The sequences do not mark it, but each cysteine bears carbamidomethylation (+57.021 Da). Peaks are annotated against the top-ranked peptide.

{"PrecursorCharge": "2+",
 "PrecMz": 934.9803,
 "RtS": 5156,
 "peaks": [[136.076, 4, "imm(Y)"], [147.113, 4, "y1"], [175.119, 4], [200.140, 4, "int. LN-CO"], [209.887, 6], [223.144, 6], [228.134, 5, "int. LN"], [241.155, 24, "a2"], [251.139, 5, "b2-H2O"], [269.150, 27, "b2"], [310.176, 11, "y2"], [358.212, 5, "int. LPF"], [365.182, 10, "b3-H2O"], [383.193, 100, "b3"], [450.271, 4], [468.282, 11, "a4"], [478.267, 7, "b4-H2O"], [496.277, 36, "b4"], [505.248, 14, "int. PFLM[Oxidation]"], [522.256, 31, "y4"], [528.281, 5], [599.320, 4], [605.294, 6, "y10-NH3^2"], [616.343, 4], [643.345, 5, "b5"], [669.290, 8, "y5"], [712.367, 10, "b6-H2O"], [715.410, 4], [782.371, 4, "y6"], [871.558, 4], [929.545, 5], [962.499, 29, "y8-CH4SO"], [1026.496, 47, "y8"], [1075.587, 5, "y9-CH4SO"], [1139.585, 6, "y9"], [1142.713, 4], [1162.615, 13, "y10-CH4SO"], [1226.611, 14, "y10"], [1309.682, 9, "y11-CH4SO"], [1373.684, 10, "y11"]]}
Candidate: [Delta:H(2)C(2)]-ELNLFSLPFLM[Oxidation]PDYK
Probability correct: 90%
PTMs: an acetaldehyde adduct on the N-terminus and oxidation on M11
Backbone bonds with an ion: 11 of 14
Species: Cupriavidus necator
Order not shown by the fragments: E1-L2, P8-F9, P12-D13

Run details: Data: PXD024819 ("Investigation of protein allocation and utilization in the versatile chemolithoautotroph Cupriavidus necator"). The specimen is from Cupriavidus necator H16. Sample conditions: strain: H16 (DSM 428); genome: GCA_000009285.2; material: whole cells; setting: chemostat steady state; medium: minimal medium, ammonium limitation (fructose carbon source); dilution rate: 0.25 per hour. Digestion was done with trypsin. Spectra were acquired by HCD fragmentation; the instrument was Q Exactive HF.